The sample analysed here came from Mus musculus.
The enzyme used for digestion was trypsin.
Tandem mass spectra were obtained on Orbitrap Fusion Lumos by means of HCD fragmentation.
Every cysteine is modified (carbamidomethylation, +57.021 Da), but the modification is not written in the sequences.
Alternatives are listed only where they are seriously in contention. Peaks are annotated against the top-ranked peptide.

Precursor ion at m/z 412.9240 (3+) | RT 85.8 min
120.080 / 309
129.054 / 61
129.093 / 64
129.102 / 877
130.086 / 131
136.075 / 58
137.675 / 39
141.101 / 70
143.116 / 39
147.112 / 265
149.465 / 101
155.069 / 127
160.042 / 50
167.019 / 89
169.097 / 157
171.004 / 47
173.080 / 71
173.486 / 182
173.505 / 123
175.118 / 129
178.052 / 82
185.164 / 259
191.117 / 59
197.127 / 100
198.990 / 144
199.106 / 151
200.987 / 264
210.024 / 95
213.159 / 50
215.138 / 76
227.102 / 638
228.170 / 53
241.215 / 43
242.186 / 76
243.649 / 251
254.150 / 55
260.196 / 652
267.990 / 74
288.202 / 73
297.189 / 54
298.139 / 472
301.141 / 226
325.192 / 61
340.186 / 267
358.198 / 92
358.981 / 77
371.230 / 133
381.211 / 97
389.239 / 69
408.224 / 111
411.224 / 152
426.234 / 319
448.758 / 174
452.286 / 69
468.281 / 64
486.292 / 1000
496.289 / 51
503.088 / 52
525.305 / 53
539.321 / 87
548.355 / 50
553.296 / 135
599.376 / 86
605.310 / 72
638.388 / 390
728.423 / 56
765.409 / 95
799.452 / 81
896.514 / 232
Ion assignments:
m/z 147.112: y1+ +K
m/z 260.196: y2+ +L
m/z 389.239: y3+ +E
m/z 486.292: y4+ +P
m/z 243.649: y4++
m/z 599.376: y5+ +I
m/z 728.423: y6+ +E
m/z 799.452: y7+ +A
m/z 896.514: y8+ +P
m/z 448.758: y8++
m/z 213.159: b2+ +LV
m/z 638.388: b6+
m/z 129.102: y1-H2O+
m/z 130.086: y1-NH3+
m/z 242.186: y2-H2O+
m/z 371.230: y3-H2O+
m/z 468.281: y4-H2O+
m/z 185.164: a2+
m/z 298.139: internal-PAE
m/z 340.186: internal-EIP
m/z 411.224: internal-PAEI
m/z 426.234: internal-KPAE
Candidate: LVKPAEIPELK, firm
Chemical formula: C58H101N13O16; Precursor error: +1.0 ppm; Matched intensity: 55%; Cleavages seen: 9 of 10; Protein: Solute carrier family 4 (anion exchanger), member 1, adaptor protein (Slc4a1ap, E9PX68)